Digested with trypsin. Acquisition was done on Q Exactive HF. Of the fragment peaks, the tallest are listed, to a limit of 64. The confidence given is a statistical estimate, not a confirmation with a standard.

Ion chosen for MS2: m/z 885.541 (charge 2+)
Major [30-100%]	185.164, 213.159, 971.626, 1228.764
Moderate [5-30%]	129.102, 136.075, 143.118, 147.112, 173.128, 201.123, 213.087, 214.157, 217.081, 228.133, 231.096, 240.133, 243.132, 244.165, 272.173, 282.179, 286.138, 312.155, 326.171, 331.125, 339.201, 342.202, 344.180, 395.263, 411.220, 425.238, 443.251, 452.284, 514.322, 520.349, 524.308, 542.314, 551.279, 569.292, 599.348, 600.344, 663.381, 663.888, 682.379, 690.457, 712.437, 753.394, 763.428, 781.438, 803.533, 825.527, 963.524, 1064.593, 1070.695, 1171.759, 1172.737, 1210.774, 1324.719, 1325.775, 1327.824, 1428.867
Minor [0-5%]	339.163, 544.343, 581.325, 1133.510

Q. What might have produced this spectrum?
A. VLETVGTVPALGLFLLK
Confidence in the match: 99%
Next best: none close

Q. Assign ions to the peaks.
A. 129.10 y1-H2O, 147.11 y1, 173.13 internal-TV-CO, 185.16 a2, 201.12 internal-TV, 213.09 internal-ET-H2O, 213.16 b2, 231.10 internal-ET, 243.13 internal-LE, 282.18 internal-PAL, 326.17 internal-LET-H2O, 339.20 internal-PALG, 342.20 b3, 344.18 internal-LET, 425.24 b4-H2O, 443.25 b4, 452.28 internal-PALGL, 514.32 a5, 520.35 y4, 524.31 b5-H2O, 542.31 b5, 581.33 b6-H2O, 599.35 b6, 682.38 b7-H2O, 690.46 y6, 781.44 b8-H2O, 803.53 y7, 971.63 y9, 1070.70 y10, 1171.76 y11, 1210.77 y12-H2O, 1228.76 y12, 1327.82 y13, 1428.87 y14

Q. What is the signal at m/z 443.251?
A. Identity of m/z 443.251: b4 - the first 4 residues (VLET), charge 1+.

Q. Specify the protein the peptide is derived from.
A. Acyl-CoA dehydrogenase family member 9, mitochondrial (A0A7M7QD09), residues 145 to 161.

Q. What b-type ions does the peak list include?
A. b2, b3, b4, b5 and b6.